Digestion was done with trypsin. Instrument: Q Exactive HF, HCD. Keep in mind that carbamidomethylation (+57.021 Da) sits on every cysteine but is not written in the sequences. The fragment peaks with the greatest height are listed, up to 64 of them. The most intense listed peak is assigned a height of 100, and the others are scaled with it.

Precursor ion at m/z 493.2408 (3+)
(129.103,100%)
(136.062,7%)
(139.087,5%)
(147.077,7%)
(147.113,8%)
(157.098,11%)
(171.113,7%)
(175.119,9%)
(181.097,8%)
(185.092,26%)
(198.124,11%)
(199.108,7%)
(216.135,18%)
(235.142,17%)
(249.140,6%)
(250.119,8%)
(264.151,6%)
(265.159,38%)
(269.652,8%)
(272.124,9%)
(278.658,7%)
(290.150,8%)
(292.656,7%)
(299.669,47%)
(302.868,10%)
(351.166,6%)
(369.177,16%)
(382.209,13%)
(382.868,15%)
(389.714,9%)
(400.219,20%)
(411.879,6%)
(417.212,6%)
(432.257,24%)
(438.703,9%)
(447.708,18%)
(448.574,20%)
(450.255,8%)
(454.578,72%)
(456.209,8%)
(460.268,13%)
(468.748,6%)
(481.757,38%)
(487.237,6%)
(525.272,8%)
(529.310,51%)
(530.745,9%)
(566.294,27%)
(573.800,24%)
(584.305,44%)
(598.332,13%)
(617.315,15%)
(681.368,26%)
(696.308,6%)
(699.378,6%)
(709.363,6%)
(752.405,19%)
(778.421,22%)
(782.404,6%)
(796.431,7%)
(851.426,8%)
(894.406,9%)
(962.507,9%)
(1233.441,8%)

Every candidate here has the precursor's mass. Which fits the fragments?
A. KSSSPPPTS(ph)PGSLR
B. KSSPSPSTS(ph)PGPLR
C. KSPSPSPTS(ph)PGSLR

Which one? C, KSPSPSPTS(ph)PGSLR.

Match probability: 0.99
Fragment ions: 157.098 [b3^2] | 175.119 [y1] | 185.092 [int. SP] | 198.124 [b2-H2O] | 199.108 [b2-NH3] | 216.135 [b2] | 249.140 [b5^2] | 265.159 [y5^2] | 272.124 [int. SPS] | 292.656 [b6^2] | 299.669 [y6-H3PO4^2] | 369.177 [int. SPSP] | 382.209 [b4-H2O] | 400.219 [b4] | 432.257 [y4] | 438.703 [y8-H2O^2] | 447.708 [y8^2] | 487.237 [parent-H2O^3] | 529.310 [y5] | 530.745 [y10-H2O^2] | 566.294 [b6-H2O] | 584.305 [b6] | 598.332 [y6-H3PO4] | 696.308 [y6] | 699.378 [y7-H3PO4] | 782.404 [b8] | 796.431 [y8-H3PO4] | 851.426 [b9-H3PO4] | 894.406 [y8]